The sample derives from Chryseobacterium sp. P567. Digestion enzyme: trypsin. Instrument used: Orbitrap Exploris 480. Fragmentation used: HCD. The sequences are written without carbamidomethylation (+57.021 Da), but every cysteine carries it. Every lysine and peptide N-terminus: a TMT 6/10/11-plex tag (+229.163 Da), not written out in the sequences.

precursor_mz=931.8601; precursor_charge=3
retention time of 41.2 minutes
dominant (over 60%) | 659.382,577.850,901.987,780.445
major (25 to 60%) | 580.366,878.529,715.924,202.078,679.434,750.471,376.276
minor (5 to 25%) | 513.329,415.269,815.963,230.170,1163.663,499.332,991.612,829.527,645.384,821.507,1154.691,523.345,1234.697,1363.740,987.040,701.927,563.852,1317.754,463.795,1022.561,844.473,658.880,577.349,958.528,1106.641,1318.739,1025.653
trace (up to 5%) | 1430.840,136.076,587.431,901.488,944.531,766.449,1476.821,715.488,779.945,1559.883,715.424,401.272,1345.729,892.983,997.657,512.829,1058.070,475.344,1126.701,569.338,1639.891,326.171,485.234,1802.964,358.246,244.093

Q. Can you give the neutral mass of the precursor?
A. Neutral mass = 3 × (m/z − 1.00728) = 2792.558 Da.

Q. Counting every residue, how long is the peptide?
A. A total of 20 residues.

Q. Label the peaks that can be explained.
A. 376.276 y1, 523.345 y2, 580.366 y3, 679.434 y4, 750.471 y5, 821.507 y6, 878.529 y7, 991.612 y8, 1106.641 y9, 1163.663 y10, 1234.697 y11, 1363.740 y12, 1476.821 y13, 1639.891 y14, 587.431 b1, 715.488 b2, 358.246 b2++, 829.527 b3, 415.269 b3++, 463.795 b4++, 1025.653 b5, 513.329 b5++, 1154.691 b6, 577.850 b6++, 1317.754 b7, 659.382 b7++, 1430.840 b8, 715.924 b8++, 1559.883 b9, 780.445 b9++, 815.963 b10++, 844.473 b11++, 1802.964 b12, 901.987 b12++, 958.528 b13++, 987.040 b14++, 1022.561 b15++, 1058.070 b16++, 1345.729 y12-H2O, 569.338 b6-NH3++, 892.983 b12-H2O++, 997.657 a5, 1126.701 a6, 244.093 int(AGD), 326.171 int(PVE), 136.076 immonium Y, 230.170 cleaved tag

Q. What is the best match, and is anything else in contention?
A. KQNPVEYIEAGDIGAAVGFK - 0.99